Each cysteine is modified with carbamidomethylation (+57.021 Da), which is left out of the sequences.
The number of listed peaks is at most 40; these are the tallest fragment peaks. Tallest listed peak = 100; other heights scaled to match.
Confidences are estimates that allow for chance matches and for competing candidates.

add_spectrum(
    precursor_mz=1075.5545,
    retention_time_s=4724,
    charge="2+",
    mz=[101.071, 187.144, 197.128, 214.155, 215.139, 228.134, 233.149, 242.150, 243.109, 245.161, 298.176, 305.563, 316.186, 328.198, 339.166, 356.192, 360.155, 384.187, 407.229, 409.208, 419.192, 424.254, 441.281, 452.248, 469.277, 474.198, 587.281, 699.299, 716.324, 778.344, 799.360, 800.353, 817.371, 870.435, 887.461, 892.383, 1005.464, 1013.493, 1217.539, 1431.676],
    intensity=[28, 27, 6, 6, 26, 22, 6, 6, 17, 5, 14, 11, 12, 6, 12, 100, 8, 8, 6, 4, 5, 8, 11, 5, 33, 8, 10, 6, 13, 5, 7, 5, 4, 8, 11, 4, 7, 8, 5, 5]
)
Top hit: LNQLPSSFPFDNLETLTLT
Match confidence: 0.90
Modifications: none
Molecular formula: C98H152N22O32
Precursor mass error: +0.1 ppm
Cleavages seen: 5 of 18
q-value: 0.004
Organism: Mus musculus
Cleavage: one end was not made by the enzyme
Order taken from the database: L1-N2, P5-F8, P9-T17, L18-T19
Interpreted peaks: 101.07 immonium Q, 214.16 int. QL-28, 215.14 y2-18, 228.13 b2, 233.15 y2, 242.15 int. QL, 243.11 int. NQ, 298.18 int. LPS, 316.19 y3-18, 328.20 a3, 339.17 b3-17, 356.19 b3, 360.16 int. PFD, 419.19 int. PSSF, 441.28 a4, 452.25 b4-17, 469.28 b4, 474.20 int. PFDN, 587.28 int. PFDNL, 716.32 int. PFDNLE, 870.44 b8-17, 887.46 b8

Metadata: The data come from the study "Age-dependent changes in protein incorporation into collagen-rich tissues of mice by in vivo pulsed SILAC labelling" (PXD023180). The biological material was derived from Mus musculus. Sample details: treatment: pulsed SILAC heavy lysine diet. Peptides were generated by digestion with trypsin. Fragmentation | HCD.